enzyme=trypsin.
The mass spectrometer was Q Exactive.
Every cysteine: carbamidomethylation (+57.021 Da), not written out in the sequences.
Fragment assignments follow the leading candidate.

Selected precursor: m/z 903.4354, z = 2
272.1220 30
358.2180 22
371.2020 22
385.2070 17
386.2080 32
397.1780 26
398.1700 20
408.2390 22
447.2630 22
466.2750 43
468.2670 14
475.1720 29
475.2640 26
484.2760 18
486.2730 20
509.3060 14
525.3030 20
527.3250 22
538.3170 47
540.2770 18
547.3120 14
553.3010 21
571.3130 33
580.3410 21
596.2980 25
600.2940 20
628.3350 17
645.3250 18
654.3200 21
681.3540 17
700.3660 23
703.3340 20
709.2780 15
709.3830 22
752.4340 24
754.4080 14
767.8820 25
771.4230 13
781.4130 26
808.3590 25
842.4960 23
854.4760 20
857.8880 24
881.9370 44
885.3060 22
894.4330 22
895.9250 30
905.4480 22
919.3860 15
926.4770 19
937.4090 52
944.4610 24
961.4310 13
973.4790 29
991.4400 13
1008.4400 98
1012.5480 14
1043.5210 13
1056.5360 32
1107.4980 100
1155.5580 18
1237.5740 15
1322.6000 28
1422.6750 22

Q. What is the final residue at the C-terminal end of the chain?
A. Arginine [R].

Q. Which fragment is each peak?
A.
475.2640  y5
808.3590  y8 +DM[+15.9949]A
937.4090  y9 +E
1008.4400  y10 +A
1107.4980  y11 +V
1322.6000  y13 +SQ
767.8820  y15++ +LV
272.1220  b3 +EAA
385.2070  b4 +L
484.2760  b5 +V
571.3130  b6 +S
386.2080  y4-H2O
919.3860  y9-H2O
466.2750  b5-H2O
553.3010  b6-H2O
681.3540  b7-H2O
781.4130  b8-NH3
894.4330  p-H2O++

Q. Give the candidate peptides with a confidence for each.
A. {"EAALVSQVAEDM[+15.9949]AAAASR": 0.99}

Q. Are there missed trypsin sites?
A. No site was missed.

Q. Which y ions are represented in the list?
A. y5, y8, y9, y10, y11, y13 and y15.

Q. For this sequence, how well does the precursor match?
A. theoretical_mz=903.4385; error=-3.5 ppm.